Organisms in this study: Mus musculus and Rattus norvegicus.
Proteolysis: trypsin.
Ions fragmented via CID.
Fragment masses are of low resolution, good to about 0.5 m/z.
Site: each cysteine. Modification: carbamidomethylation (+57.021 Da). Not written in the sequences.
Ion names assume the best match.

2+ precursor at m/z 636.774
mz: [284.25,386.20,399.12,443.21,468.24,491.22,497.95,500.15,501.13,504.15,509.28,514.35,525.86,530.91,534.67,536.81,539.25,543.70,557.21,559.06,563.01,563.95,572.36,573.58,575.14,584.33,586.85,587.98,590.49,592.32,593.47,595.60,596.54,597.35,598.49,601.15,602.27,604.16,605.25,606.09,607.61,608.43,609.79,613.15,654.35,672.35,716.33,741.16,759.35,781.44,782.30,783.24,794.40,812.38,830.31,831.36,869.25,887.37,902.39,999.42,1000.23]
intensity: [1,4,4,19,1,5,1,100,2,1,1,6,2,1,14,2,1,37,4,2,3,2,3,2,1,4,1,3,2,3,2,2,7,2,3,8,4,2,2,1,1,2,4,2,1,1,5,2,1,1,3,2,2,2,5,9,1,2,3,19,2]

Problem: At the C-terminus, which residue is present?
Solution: R, that is, arginine.

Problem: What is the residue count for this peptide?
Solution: The peptide is 14 residues long.

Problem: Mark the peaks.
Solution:
- 386.20: y4
- 443.21: y5 +G
- 514.35: y6 +A
- 601.15: y7 +S
- 716.33: y8 +D
- 831.36: y9 +D
- 902.39: y10 +A
- 999.42: y11 +P
- 500.15: y11++
- 543.70: y12++ +S
- 557.21: b6
- 830.31: b9 +DSA
- 887.37: b10 +G
- 584.33: y7-NH3
- 534.67: y12-H2O++
- 741.16: b8-H2O
- 812.38: b9-H2O
- 602.27: y7 isotope
- 1000.23: y11 isotope

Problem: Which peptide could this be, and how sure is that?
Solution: DASPADDSAGPGGR
Conf.: 0.99
Also possible: none in contention

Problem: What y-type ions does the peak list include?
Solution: y4, y5, y6, y7, y8, y9, y10, y11 and y12.

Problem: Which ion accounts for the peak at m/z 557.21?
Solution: m/z 557.21 is labelled b6, which refers to the first 6 residues (DASPAD), charge 1+.